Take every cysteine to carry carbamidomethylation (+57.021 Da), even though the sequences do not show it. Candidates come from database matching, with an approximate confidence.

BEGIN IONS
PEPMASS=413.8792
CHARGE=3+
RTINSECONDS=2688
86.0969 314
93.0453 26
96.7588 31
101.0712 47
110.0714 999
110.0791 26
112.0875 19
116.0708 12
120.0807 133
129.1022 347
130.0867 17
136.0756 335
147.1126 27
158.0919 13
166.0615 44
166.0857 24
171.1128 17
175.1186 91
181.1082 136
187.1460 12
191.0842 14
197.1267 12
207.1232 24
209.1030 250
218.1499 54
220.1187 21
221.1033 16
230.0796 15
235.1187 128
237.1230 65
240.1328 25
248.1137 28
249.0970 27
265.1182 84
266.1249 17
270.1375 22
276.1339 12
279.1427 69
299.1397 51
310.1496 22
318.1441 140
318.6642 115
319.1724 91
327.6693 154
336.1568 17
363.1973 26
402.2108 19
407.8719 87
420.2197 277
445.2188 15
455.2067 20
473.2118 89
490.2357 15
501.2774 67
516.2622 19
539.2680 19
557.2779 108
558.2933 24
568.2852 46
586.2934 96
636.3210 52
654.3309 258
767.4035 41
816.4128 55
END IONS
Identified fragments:
y1 +R 175.1186
y3 +SG 319.1724
y4 +T 420.2197
y5 +H 557.2779
y5^2 279.1427
y6 +P 654.3309
y6^2 327.6693
y9^2 +TYL 516.2622
b2 +HA 209.1030
b3 +T 310.1496
b4 +Y 473.2118
b5 +L 586.2934
y1-NH3 158.0919
y4-H2O 402.2108
y5-H2O 539.2680
y5-H2O^2 270.1375
y6-H2O 636.3210
y6-H2O^2 318.6642
b4-H2O 455.2067
b5-H2O 568.2852
a2 181.1082
a4 445.2188
prec-H2O^3 407.8719
int PH-CO 207.1232
int PH 235.1187
int TY-CO 237.1230
int TY 265.1182
int ATY-H2O 318.1441
int ATY 336.1568
immonium L/I 86.0969
immonium H 110.0714
immonium R-NH3 112.0875
immonium Y 136.0756
Proposed peptide: HATYLPHTSGR
Assignment confidence: near certain, 99%
Not ruled out: -
Modifications: none; Formula: C54H82N18O16; Monoisotopic mass: 1238.6156 Da; Error: +0.1 ppm; Bond coverage: 8 of 10; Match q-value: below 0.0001; Measured neutral mass: 1238.616 Da; Residues the ladder does not order: H1-A2, S9-G10

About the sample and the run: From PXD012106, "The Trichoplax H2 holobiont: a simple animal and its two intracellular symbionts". Biological source: Trichoplax sp. H2. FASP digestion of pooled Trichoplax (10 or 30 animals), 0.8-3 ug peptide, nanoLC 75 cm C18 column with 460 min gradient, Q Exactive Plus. Experimental condition: material: whole animals. Proteins were proteolysed with trypsin. Ion dissociation was performed by HCD.